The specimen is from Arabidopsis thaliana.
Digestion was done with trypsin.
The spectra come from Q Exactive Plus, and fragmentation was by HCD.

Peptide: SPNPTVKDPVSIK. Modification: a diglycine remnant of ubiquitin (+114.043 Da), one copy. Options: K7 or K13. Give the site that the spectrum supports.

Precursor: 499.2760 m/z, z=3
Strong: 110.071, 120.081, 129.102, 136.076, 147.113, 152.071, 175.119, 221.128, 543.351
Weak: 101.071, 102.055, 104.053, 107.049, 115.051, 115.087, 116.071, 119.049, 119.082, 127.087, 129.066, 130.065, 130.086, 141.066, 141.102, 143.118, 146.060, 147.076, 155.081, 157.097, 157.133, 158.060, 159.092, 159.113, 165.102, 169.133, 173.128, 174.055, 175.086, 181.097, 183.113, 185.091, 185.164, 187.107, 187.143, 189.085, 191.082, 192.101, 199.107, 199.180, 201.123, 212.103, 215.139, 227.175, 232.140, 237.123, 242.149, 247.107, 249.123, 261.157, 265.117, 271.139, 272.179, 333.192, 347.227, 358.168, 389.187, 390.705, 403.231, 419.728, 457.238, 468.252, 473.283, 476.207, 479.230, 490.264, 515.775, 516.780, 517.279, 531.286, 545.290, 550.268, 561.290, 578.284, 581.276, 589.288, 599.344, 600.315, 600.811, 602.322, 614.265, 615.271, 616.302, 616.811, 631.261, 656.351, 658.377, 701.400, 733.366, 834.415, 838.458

K7 bears the modification, and the peptide is SPNPTVK[GG]DPVSIK. Take y1 at 147.113, y5 at 543.351 and y6 at 658.377: this evidence fits K7 and not K13.

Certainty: 99%
Explained peaks: 147.113 y1 +K | 347.227 y3 +SI | 543.351 y5 +PV | 272.179 y5²⁺ | 658.377 y6 +D | 599.344 y10²⁺ | 185.091 b2 +SP | 419.728 b7²⁺ | 129.102 y1-H2O | 130.086 y1-NH3 | 215.139 y4-NH3²⁺ | 479.230 b5-H2O | 578.284 b6-H2O | 157.097 a2 | 271.139 a3